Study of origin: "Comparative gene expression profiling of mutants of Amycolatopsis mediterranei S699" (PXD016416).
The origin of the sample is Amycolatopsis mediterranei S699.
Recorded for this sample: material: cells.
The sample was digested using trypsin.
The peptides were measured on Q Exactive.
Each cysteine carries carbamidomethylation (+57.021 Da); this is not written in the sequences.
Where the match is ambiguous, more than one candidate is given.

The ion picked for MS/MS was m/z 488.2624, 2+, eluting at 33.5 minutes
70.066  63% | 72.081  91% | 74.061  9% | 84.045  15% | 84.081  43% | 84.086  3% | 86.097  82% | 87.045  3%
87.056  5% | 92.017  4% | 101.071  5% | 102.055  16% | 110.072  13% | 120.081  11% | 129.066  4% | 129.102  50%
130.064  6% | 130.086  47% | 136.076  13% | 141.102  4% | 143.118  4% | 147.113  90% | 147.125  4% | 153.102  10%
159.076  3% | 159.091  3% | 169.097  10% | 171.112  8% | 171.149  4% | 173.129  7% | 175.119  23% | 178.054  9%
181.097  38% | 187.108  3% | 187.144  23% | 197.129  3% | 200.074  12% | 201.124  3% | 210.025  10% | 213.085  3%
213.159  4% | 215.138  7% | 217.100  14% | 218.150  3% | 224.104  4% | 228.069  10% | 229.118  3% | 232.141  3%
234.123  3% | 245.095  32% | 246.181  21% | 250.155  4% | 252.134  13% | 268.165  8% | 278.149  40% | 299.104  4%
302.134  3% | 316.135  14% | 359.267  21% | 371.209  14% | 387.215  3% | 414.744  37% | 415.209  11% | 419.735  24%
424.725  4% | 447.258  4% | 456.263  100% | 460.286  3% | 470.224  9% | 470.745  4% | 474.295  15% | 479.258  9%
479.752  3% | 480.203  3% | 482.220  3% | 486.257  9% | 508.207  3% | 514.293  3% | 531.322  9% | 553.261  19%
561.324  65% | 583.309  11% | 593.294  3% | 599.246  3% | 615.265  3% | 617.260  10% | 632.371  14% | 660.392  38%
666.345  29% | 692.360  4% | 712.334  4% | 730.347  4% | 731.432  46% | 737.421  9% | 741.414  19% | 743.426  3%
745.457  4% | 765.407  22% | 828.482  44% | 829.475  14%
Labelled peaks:
y(1) +K	147.113
y(2) +V	246.181
y(3) +L	359.267
y(4) +D	474.295
y(5) +S	561.324
y(6) +V	660.392
y(7) +A	731.432
y(8) +P	828.482
y(8)(2+)	414.744
b(2) +M[Oxidation]P	245.095
b(3) +A	316.135
b(6) +VSD	617.260
b(7) +L	730.347
y(1)-18	129.102
y(1)-17	130.086
b(2)-64	181.097
b(3)-64	252.134
b(6)-64	553.261
b(6)-18	599.246
b(7)-64	666.345
b(7)-18	712.334
a(2)	217.100
precursor-64(2+)	456.263
precursor-18(2+)	479.258
precursor-17(2+)	479.752
PA-28 internal	141.102
AV-28 internal	143.118
PA internal	169.097
AV internal	171.112
VS internal	187.108
DL-28 internal	201.124
LV internal	213.159
DL internal	229.118
PAV internal	268.165
VSD internal	302.134
PAVSD internal	470.224
PAVSDL internal	583.309
imm P	70.066
imm V	72.081
imm K-17	84.081
imm L/I	86.097
Peptide: M[Oxidation]PAVSDLVK, 0.99
Modified residues: oxidation on M1
Calculated mass: 974.5107 Da
Bonds covered: 8 of 8
Species: Amycolatopsis mediterranei
Precursor neutral mass: 974.510 Da
Another precursor seems to contribute: ETLTALTAR/2 at m/z 488.28, with y(1) 175.119, y(4) 460.286, y(5) 531.322, y(6) 632.371, y(7) 745.457